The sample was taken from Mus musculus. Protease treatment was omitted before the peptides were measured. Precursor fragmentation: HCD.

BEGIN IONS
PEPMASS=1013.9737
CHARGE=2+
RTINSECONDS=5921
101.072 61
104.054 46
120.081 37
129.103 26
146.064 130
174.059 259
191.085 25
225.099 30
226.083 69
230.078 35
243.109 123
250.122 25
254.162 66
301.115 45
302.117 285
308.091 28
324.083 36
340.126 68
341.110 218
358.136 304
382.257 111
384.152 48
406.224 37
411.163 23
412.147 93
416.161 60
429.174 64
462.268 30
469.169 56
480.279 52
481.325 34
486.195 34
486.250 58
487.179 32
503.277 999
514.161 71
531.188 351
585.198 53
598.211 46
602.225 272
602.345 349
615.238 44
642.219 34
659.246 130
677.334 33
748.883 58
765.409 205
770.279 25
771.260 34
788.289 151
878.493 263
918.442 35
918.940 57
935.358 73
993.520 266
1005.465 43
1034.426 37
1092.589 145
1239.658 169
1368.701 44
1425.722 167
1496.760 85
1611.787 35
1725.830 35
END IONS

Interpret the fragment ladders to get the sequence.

The neutral mass calculated from the precursor m/z 1013.9737 and charge 2+ is 2025.933 Da.

Starting from water plus a proton (19.018), the y series reads from the C-terminus:
y2 250.122: +231.104 = a gap, perhaps C + K
y3 406.224: +156.102 = R
y4 503.277: +97.053 = P
y5 602.345: +99.068 = V
y6 765.409: +163.064 = Y
y7 878.493: +113.084 = L/I
y8 993.520: +115.027 = D
y9 1092.589: +99.069 = V
y10 1239.658: +147.069 = F
y11 1368.701: +129.043 = E
y12 1425.722: +57.021 = G
y13 1496.760: +71.038 = A
y14 1611.787: +115.027 = D
y15 1725.830: +114.043 = N
MH+ - last y ion: 301.11 = a gap, perhaps D + W

b series, N-terminal residue first, counted from a proton (1.007):
b1 174.059: +173.052 = M with the terminal +42.01
b2 302.117: +128.058 = Q
b3 416.161: +114.044 = N
b4 531.188: +115.027 = D
b5 602.225: +71.037 = A
b6 659.246: +57.021 = G
b7 788.289: +129.043 = E
b8 935.358: +147.069 = F
b9 1034.426: +99.068 = V

Reading, N- to C-terminus: [+42.0106]-MQNDAGEFVDLYVPR<gap 231.104> (unresolved stretches are given as masses). Leu and Ile weigh the same, so both are written L.

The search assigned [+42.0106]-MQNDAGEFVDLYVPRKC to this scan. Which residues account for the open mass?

231.104: KC, 231.104 by calculation
Total: 2025.929 Da calculated, 2025.933 Da from the precursor.

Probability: 0.99
Assignments: 101.072 immonium Q; 104.054 immonium M; 120.081 immonium F; 146.064 a1; 174.059 b1; 230.078 int. ND; 243.109 int. QN; 250.122 y2; 254.162 int. PR; 301.115 int. NDA; 302.117 b2; 358.136 int. QND; 382.257 int. PRK; 406.224 y3; 416.161 b3; 429.174 int. QNDA; 481.325 int. VPRK; 486.250 y4-17; 503.277 y4; 514.161 b4-17; 531.188 b4; 585.198 b5-17; 602.225 b5; 602.345 y5; 642.219 b6-17; 659.246 b6; 748.883 y13^2; 765.409 y6; 770.279 b7-18; 771.260 b7-17; 788.289 b7; 878.493 y7; 918.442 y16-18^2; 918.940 y16-17^2; 935.358 b8; 993.520 y8; 1005.465 parent-17^2; 1034.426 b9; 1092.589 y9; 1239.658 y10; 1368.701 y11; 1425.722 y12; 1496.760 y13; 1611.787 y14; 1725.830 y15